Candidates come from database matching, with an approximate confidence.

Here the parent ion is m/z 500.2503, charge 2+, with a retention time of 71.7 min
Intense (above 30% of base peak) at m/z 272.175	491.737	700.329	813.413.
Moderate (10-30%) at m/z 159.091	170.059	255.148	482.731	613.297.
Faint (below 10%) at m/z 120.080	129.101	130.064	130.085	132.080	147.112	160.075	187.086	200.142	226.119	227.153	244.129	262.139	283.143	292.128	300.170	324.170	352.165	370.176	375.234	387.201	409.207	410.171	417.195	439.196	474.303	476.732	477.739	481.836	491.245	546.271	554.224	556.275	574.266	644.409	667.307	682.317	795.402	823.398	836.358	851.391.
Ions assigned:
y_1 +K: 147.112
y_2 +D: 262.139
y_3 +F: 409.207
y_4 +F: 556.275
y_5 +G: 613.297
y_6 +S: 700.329
y_7 +L: 813.413
b_2 +WL: 300.170
b_3 +S: 387.201
y_1-H2O: 129.101
y_1-NH3: 130.085
y_2-H2O: 244.129
y_6-H2O: 682.317
y_7-H2O: 795.402
a_2: 272.175
precursor-H2O++: 491.245
precursor-NH3++: 491.737
internal-SGF: 292.128
internal-GFF: 352.165
internal-FFD: 410.171
internal-SGFF: 439.196
Imm-F: 120.080
Imm-W: 159.091
Top candidate: WLSGFFDK
Reliability: 99%
Molecular formula: C50H66N10O12
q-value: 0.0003

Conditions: Organisms in this study: Yarrowia lipolytica and Rhodotorula toruloides. Experimental condition: strain: IFO0880; material: cells; method: label-free data-dependent acquisition, Orbitrap Fusion Lumos. Proteolysis was carried out with trypsin. The peptide ions were fragmented by HCD.